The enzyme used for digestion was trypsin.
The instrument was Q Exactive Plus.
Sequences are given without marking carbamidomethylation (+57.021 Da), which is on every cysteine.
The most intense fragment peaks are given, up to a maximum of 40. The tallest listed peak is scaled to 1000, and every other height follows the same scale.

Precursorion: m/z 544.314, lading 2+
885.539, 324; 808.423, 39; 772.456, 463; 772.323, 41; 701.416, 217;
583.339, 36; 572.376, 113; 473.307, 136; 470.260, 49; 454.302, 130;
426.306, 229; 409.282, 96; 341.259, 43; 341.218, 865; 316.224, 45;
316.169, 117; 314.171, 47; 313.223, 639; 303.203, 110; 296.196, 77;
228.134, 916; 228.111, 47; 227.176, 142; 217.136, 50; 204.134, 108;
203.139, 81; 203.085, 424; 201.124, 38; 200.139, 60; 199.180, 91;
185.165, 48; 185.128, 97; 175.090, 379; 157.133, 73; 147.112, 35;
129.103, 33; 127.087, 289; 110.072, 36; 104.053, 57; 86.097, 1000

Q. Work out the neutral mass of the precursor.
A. With 1.00728 as the proton mass, (m/z − 1.00728) × 2 = 1086.613 Da.

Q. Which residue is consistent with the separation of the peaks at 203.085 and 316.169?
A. The distance between the peaks is 113.084, which fits the residue mass of leucine or isoleucine (L/I), 113.084.

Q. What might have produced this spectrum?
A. AMLAEVGLVGK
Assignment confidence: 99%

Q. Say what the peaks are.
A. 147.112 [y1], 204.134 [y2], 303.203 [y3], 473.307 [y5], 572.376 [y6], 701.416 [y7], 772.456 [y8], 885.539 [y9], 203.085 [b2], 316.169 [b3], 129.103 [y1-H2O], 175.090 [a2], 157.133 [LA-CO internal], 185.128 [LA internal], 314.171 [LAE internal], 86.097 [imm(L/I)], 104.053 [imm(M)]